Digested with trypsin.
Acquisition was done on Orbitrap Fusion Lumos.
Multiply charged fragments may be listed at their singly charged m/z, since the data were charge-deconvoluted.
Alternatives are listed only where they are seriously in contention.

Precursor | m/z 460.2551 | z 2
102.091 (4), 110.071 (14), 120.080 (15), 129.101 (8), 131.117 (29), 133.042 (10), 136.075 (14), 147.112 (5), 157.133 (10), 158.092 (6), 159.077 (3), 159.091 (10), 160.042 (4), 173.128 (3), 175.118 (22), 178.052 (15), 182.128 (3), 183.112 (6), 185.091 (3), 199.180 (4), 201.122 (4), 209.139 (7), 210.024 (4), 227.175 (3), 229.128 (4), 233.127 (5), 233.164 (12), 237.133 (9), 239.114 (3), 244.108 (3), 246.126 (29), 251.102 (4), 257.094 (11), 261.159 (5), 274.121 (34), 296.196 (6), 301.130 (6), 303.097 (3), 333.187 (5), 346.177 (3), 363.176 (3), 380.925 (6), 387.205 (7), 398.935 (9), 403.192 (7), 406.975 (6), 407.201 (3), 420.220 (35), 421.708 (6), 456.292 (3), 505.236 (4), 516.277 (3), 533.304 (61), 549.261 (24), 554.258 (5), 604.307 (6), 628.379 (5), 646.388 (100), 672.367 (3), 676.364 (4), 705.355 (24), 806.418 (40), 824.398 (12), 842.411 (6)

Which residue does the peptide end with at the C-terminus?
The residue is arginine (R).

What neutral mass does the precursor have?
A neutral mass of 918.496 Da follows from (m/z − 1.00728) × 2.

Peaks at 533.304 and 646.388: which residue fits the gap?
A gap of 113.084 fits leucine or isoleucine (L/I), residue mass 113.084.

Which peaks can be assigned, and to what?
y1 (175.12) | y3 (333.19) | y4 (420.22) | y5 (533.30) | y6 (646.39) | y7 (806.42) | b2 (274.12) | b3 (387.21) | y1-NH3 (158.09) | y2-NH3 (229.13) | y4-NH3 (403.19) | y5-NH3 (516.28) | y6-H2O (628.38) | a2 (246.13) | internal SA (159.08) | internal LS-CO (173.13) | internal LS-H2O (183.11) | internal LL-CO (199.18) | internal LS (201.12) | internal LL (227.18) | C(cam) immonium (133.04)

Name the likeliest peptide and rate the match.
LC(+57.02)LLSSAR
How sure: high

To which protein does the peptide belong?
DNA (cytosine-5)-methyltransferase 1 (Dnmt1, P13864), residues 1596 to 1603.

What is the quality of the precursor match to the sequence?
The mass error is 0.0 ppm, as the calculated m/z is 460.2551.

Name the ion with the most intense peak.
m/z 646.388 is due to y6, that is, the last 6 residues (LLSSAR), charge 1+.